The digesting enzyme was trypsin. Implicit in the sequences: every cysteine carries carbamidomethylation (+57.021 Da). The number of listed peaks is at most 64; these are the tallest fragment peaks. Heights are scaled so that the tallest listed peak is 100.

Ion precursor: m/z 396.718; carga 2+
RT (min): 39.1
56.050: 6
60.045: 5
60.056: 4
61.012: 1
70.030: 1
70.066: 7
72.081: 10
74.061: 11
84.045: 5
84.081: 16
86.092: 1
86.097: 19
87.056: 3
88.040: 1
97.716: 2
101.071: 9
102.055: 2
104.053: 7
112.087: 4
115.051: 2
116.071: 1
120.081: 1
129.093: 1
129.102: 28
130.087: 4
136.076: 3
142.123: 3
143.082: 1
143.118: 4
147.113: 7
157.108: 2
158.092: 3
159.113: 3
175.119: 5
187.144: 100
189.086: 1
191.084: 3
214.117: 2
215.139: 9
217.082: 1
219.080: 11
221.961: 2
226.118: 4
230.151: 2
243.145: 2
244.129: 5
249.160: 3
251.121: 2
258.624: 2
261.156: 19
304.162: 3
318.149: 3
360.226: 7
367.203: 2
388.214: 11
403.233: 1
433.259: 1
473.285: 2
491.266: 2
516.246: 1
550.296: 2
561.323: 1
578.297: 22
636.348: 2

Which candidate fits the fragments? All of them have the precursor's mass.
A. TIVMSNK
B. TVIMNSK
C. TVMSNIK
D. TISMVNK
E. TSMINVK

TISMVNK, listed as D. Matched b and y ions stand at 4 for A, 1 for B, 1 for C, 6 for D and 3 for E.

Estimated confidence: 99%
Peak assignments:
187.144	a2
129.102	y1-H2O
578.297	y5
261.156	y2
86.097	Imm-L/I
84.081	Imm-K-NH3
219.080	int SM
74.061	a1
72.081	Imm-V
215.139	b2
104.053	Imm-M
360.226	y3
147.113	y1
60.045	Imm-S
244.129	y2-NH3
130.087	y1-NH3
191.084	int SM-CO
318.149	int SMV
87.056	Imm-N
243.145	y2-H2O
491.266	y4
214.117	int VN